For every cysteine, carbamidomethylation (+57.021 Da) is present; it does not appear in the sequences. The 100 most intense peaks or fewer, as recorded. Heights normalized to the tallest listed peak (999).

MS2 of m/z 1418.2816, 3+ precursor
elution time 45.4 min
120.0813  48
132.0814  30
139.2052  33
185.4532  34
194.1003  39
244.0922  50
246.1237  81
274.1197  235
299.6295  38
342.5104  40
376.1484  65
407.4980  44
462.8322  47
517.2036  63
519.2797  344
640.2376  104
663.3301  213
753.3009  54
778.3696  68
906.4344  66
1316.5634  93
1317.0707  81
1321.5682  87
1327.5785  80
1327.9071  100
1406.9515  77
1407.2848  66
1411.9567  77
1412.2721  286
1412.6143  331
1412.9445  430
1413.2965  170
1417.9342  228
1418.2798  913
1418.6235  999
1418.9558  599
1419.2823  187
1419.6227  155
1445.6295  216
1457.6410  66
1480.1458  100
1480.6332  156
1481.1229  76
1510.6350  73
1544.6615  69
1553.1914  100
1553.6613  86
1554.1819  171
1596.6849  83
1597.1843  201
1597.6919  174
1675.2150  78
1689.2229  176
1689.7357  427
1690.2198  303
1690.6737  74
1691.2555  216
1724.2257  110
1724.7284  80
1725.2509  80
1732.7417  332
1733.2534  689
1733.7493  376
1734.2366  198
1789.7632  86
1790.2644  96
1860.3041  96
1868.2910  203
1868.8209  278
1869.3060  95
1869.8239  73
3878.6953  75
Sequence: SWNEGTLSGQSSESGIEEELHHESGQYQMEQN(+0.98)GSPTSSK
Confidence: 0.90
Modifications: deamidation on N32; Chemical formula: C174H262N50O73S; Precursor error: +4.3 ppm; Share of listed intensity explained: 62%; Bond coverage: 13 of 38; Species: Homo sapiens; Residues whose order the peaks leave open: S1-W2, N3-E4, G5-T6, L7-S8, G9-Q10, S12-E13, S14-Q26, Q28-E30, G33-S34, P35-K39
Matched peaks: {"244.0922": "NE internal", "246.1237": "a2", "274.1197": "b2", "517.2036": "b4", "519.2797": "y5", "663.3301": "y7", "778.3696": "y8", "906.4344": "y9", "1412.2721": "precursor-18^3", "1412.6143": "precursor-18^3 13C", "1412.9445": "precursor-18^3 13C2", "1418.2798": "precursor^3", "1418.6235": "precursor^3 13C", "1418.9558": "precursor^3 13C2", "1419.2823": "precursor^3 13C3", "1445.6295": "y26^2", "1457.6410": "y13", "1480.1458": "b27^2", "1544.6615": "y28-18^2", "1553.6613": "y28^2", "1597.1843": "y29^2", "1597.6919": "y29^2 13C", "1689.7357": "y31^2", "1724.2257": "y32-18^2", "1724.7284": "y32-18^2 13C", "1732.7417": "b17-17", "1733.7493": "b17-17 13C", "1789.7632": "y33^2", "1790.2644": "y33^2 13C", "1860.3041": "y35-17^2", "1868.8209": "y35^2"}

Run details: Organism: Homo sapiens. Proteins were proteolysed with trypsin. Tandem mass spectra were obtained by HCD.